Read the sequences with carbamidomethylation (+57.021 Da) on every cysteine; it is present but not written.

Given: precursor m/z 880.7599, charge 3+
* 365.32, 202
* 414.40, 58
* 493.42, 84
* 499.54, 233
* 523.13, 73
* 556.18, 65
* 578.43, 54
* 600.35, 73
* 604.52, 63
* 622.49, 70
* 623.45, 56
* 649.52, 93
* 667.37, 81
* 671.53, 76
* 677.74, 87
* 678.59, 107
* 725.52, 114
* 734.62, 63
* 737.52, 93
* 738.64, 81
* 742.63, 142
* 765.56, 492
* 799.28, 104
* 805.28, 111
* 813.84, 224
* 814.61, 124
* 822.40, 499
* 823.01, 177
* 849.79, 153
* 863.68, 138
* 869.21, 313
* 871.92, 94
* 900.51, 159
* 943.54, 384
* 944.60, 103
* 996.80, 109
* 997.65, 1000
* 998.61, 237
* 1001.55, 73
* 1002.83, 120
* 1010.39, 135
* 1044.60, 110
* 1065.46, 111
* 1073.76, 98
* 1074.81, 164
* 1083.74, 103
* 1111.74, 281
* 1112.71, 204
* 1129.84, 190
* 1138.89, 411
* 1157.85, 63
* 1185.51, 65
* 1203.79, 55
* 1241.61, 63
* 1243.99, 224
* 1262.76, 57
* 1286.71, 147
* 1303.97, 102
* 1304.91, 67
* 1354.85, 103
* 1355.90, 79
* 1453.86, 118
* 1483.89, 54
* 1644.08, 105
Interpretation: TGK(+8)AEGDYITLENENPYDEQPLK(+8)
Confidence: very high
Other possibilities: nothing close
PTMs: a heavy SILAC label on K3 and a heavy SILAC label on K23; Molecular formula: C102[13C]12H174N24[15N]4O43; Theoretical neutral mass: 2639.2574 Da; Bonds covered: 15 of 22; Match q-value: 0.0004; Protein match: Nicotinate phosphoribosyltransferase (nadC, A0A0H3K9A0); Position in protein: 371-393; Residues whose order the peaks leave open: T1-G2, K3-E5, G6-D7, Y8-I9, N13-E14, P21-L22
Annotated peaks: y3 = 365.32, y4 = 493.42, y8++ = 499.54, y5-H2O = 604.52, y5 = 622.49, b7 = 667.37, y11++ = 677.74, y6 = 737.52, y12++ = 742.63, b14++ = 765.56, y13++ = 799.28, b15++ = 822.40, y14++ = 849.79, y7 = 900.51, b9 = 943.54, b9 iso1 = 944.60, y8 = 997.65, y8 iso1 = 998.61, b18++ = 1010.39, b10 = 1044.60, y18++ = 1073.76, b19++ = 1074.81, y9 = 1111.74, y9 iso1 = 1112.71, b20++ = 1138.89, b11 = 1157.85, y21++ = 1241.61, b22++ = 1243.99, b12 = 1286.71, y12 = 1483.89

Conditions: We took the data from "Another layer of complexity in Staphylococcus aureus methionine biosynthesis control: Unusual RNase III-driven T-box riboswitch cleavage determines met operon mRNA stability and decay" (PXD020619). Species: Staphylococcus aureus subsp. aureus str. Newman. Sample conditions: strain: Newman; material: cells; medium: chemically defined medium without methionine; treatment: methionine addition after methionine deprivation; dose: 10 mM methionine. Digestion was done with trypsin. Expect fragment mass errors of up to 0.5 m/z.